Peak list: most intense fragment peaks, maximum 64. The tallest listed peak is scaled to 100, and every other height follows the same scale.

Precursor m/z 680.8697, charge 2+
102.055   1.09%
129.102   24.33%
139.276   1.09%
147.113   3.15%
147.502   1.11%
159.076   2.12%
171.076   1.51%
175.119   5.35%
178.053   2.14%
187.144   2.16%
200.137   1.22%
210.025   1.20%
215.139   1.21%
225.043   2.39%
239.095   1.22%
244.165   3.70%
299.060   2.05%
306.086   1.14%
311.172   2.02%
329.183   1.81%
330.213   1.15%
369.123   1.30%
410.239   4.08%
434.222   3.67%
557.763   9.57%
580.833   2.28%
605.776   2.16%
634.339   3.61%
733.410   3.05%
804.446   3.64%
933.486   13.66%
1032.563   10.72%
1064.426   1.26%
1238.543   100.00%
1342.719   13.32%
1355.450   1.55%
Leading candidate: EAKVEAVSLTGEK, probability 99%
Chemical formula: C58H101N15O22
Calculated monoisotopic mass: 1359.7246 Da
Precursor mass error: +0.2 ppm
Backbone bonds with an ion: 8 of 12
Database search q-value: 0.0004
Protein match: DUF4861 domain-containing protein (Fjoh_3122, A5FF84)
Residues: 175-187
Species: Flavobacterium johnsoniae
Neutral mass: 1359.725 Da
Stretches of unproven order: E1-A2, S8-L9, T10-E12
Ion assignments:
102.055   1.09% "a1"
129.102   24.33% "y1-H2O"
139.276   1.09% "unknown"
147.113   3.15% "y1"
147.502   1.11% "unknown"
159.076   2.12% "unknown"
171.076   1.51% "unknown"
175.119   5.35% "unknown"
178.053   2.14% "unknown"
187.144   2.16% "unknown"
200.137   1.22% "unknown"
210.025   1.20% "unknown"
215.139   1.21% "unknown"
225.043   2.39% "unknown"
239.095   1.22% "unknown"
244.165   3.70% "unknown"
299.060   2.05% "unknown"
306.086   1.14% "unknown"
311.172   2.02% "b3-H2O"
329.183   1.81% "b3"
330.213   1.15% "unknown"
369.123   1.30% "unknown"
410.239   4.08% "b4-H2O"
434.222   3.67% "y4"
557.763   9.57% "unknown"
580.833   2.28% "y11 2+"
605.776   2.16% "unknown"
634.339   3.61% "y6"
733.410   3.05% "y7"
804.446   3.64% "y8"
933.486   13.66% "y9"
1032.563   10.72% "y10"
1064.426   1.26% "unknown"
1238.543   100.00% "unknown"
1342.719   13.32% "unknown"
1355.450   1.55% "unknown"

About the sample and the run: Sample source (organism): Flavobacterium johnsoniae. Recorded for this sample: strain: CJ1827 (streptomycin-resistant derivative of ATCC 17061); material: cell lysate; medium: Casitone Yeast Extract (CYE); extract: anti-GFP co-immunoprecipitation after DSSO cross-linking. The peptides come from proteins digested with trypsin. Measurements were performed with Q Exactive Plus as the instrument. Fragment m/z values are singly charged equivalents where a charge could be assigned, and as recorded otherwise.